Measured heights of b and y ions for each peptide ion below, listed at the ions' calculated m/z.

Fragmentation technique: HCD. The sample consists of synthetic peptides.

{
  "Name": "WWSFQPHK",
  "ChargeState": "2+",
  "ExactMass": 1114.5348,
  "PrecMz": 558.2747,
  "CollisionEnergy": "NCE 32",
  "mz": [147.113,284.172,373.166,381.224,460.198,465.235,509.283,607.266,656.352,743.383,929.463,969.437],
  "intensity": [14,13,14,98,3,3,5,3,12,100,32,19],
  "ion": ["y(1)+","y(2)+","b(2)+","y(3)+","b(3)+","y(7)++","y(4)+","b(4)+","y(5)+","y(6)+","y(7)+","b(7)+"]
}

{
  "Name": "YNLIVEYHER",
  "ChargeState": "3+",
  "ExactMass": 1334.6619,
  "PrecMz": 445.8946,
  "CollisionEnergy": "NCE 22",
  "mz": [175.119,221.114,278.114,302.646,304.162,367.167,391.198,416.701,441.220,473.243,504.282,529.785,586.807,604.284,733.326,832.395,945.479],
  "intensity": [2,2,51,9,4,8,10,99,8,62,2,100,49,16,24,37,8],
  "ion": ["y(1)+","y(3)++","b(2)+","y(4)++","y(2)+","y(5)++","b(3)+","y(6)++","y(3)+","y(7)++","b(4)+","y(8)++","y(9)++","y(4)+","y(5)+","y(6)+","y(7)+"]
}

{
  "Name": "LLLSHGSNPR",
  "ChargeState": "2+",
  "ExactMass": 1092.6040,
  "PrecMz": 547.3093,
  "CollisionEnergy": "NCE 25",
  "mz": [227.175,334.167,377.683,434.225,490.767,530.268,667.327,754.359,867.443],
  "intensity": [44,22,33,100,22,44,33,44,33],
  "ion": ["b(2)+","y(6)++","y(7)++","y(8)++","y(9)++","y(5)+","y(6)+","y(7)+","y(8)+"]
}

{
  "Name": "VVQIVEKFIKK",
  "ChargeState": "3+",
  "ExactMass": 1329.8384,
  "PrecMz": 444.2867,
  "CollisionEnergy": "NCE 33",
  "mz": [147.113,199.144,275.208,327.203,332.231,388.292,396.753,440.287,446.287,502.829,535.360,566.858,616.392,663.455,792.498,891.566,1004.650],
  "intensity": [67,37,41,16,4,18,4,8,22,26,32,19,33,32,52,100,53],
  "ion": ["y(1)+","b(2)+","y(2)+","b(3)+","y(5)++","y(3)+","y(6)++","b(4)+","y(7)++","y(8)++","y(4)+","y(9)++","y(10)++","y(5)+","y(6)+","y(7)+","y(8)+"]
}

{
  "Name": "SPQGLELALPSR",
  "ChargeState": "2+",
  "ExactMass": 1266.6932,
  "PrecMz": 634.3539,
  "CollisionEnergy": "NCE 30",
  "mz": [175.119,185.092,262.151,313.151,359.204,370.172,472.288,483.256,542.311,543.325,590.838,612.299,656.409,725.383,785.452,796.420,898.536,909.504,955.557,1083.616],
  "intensity": [6,19,2,9,66,20,34,16,7,51,53,14,47,7,77,11,25,8,100,35],
  "ion": ["y(1)+","b(2)+","y(2)+","b(3)+","y(3)+","b(4)+","y(4)+","b(5)+","y(10)++","y(5)+","y(11)++","b(6)+","y(6)+","b(7)+","y(7)+","b(8)+","y(8)+","b(9)+","y(9)+","y(10)+"]
}

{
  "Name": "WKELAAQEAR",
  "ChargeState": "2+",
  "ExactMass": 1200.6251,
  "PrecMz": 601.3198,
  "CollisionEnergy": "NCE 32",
  "mz": [175.119,246.156,315.182,375.199,444.224,503.257,508.280,557.308,574.294,628.345,645.331,758.416,887.458,1015.553],
  "intensity": [4,11,13,2,16,6,23,3,21,2,35,40,100,8],
  "ion": ["y(1)+","y(2)+","b(2)+","y(3)+","b(3)+","y(4)+","y(9)++","b(4)+","y(5)+","b(5)+","y(6)+","y(7)+","y(8)+","y(9)+"]
}

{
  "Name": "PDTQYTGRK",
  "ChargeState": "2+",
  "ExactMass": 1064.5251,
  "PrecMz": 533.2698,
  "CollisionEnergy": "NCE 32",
  "mz": [147.113,213.087,314.135,360.235,376.706,427.230,442.193,460.217,461.283,484.743,624.346,752.405,853.453,919.427,968.480],
  "intensity": [11,100,29,14,3,33,13,13,45,17,83,36,73,3,62],
  "ion": ["y(1)+","b(2)+","b(3)+","y(3)+","y(6)++","y(7)++","b(4)+","b(8)++","y(4)+","y(8)++","y(5)+","y(6)+","y(7)+","b(8)+","y(8)+"]
}

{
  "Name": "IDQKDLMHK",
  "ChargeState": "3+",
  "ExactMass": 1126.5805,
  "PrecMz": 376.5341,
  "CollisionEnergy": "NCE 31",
  "mz": [147.113,229.118,264.652,284.172,322.165,386.213,415.212,450.242,485.272,507.755,528.296,600.299,643.323,713.383,771.418],
  "intensity": [53,17,2,86,2,14,45,16,2,44,38,22,100,1,68],
  "ion": ["y(1)+","b(2)+","y(4)++","y(2)+","y(5)++","y(6)++","y(3)+","y(7)++","b(4)+","y(8)++","y(4)+","b(5)+","y(5)+","b(6)+","y(6)+"]
}

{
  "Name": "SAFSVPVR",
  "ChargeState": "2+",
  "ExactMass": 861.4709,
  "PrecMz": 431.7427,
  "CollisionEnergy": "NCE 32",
  "mz": [159.076,175.119,235.658,274.187,306.145,352.708,371.240,393.177,470.309,557.341,704.409,775.446],
  "intensity": [30,25,2,2,5,1,75,1,31,100,62,2],
  "ion": ["b(2)+","y(1)+","y(4)++","y(2)+","b(3)+","y(6)++","y(3)+","b(4)+","y(4)+","y(5)+","y(6)+","y(7)+"]
}

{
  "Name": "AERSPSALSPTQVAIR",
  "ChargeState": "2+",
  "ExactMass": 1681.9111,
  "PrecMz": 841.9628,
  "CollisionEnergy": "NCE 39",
  "mz": [175.119,201.087,288.203,357.188,359.240,406.717,444.220,450.233,458.309,498.759,586.367,628.305,662.846,687.415,698.365,699.342,741.923,784.468,812.426,871.500,899.458,984.584,1055.621,1097.559,1142.653,1225.617,1239.706,1324.686,1326.738,1395.723,1508.807],
  "intensity": [94,26,11,61,18,4,19,8,15,5,8,7,4,7,4,20,31,66,41,73,73,39,20,13,26,19,100,5,48,11,4],
  "ion": ["y(1)+","b(2)+","y(2)+","b(3)+","y(3)+","b(8)++","b(4)+","b(9)++","y(4)+","b(10)++","y(5)+","b(6)+","b(13)++","y(6)+","b(14)++","b(7)+","y(14)++","y(7)+","b(8)+","y(8)+","b(9)+","y(9)+","y(10)+","b(11)+","y(11)+","b(12)+","y(12)+","b(13)+","y(13)+","b(14)+","b(15)+"]
}

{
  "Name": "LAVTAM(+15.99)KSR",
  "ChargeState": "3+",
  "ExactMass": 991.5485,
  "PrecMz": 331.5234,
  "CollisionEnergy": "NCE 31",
  "mz": [175.119,185.128,262.151,269.144,304.663,355.187,390.246,404.721,440.239,537.281,608.318,709.366],
  "intensity": [24,33,39,24,48,85,74,15,7,50,67,100],
  "ion": ["y(1)+","b(2)+","y(2)+","y(4)++","y(5)++","y(6)++","y(3)+","y(7)++","y(8)++","y(4)+","y(5)+","y(6)+"]
}

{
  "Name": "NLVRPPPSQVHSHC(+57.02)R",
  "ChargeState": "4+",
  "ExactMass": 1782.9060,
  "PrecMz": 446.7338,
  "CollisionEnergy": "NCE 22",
  "mz": [228.134,290.682,348.653,398.188,434.544,462.217,483.304,486.577,505.733,519.600,554.259,557.295,559.241,602.786,651.312,696.299],
  "intensity": [6,2,1,1,5,2,1,11,11,100,20,15,1,3,4,2],
  "ion": ["b(2)+","b(5)++","y(5)++","y(6)++","y(11)+++","y(7)++","b(4)+","y(12)+++","y(8)++","y(13)+++","y(9)++","y(14)+++","y(4)+","y(10)++","y(11)++","y(5)+"]
}

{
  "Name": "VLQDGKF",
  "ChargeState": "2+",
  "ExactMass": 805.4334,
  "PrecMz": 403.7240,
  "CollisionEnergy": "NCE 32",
  "mz": [166.086,213.160,294.181,297.648,341.218,351.203,354.190,466.230,594.288,707.372],
  "intensity": [36,62,53,6,6,96,6,100,81,79],
  "ion": ["y(1)+","b(2)+","y(2)+","y(5)++","b(3)+","y(3)+","y(6)++","y(4)+","y(5)+","y(6)+"]
}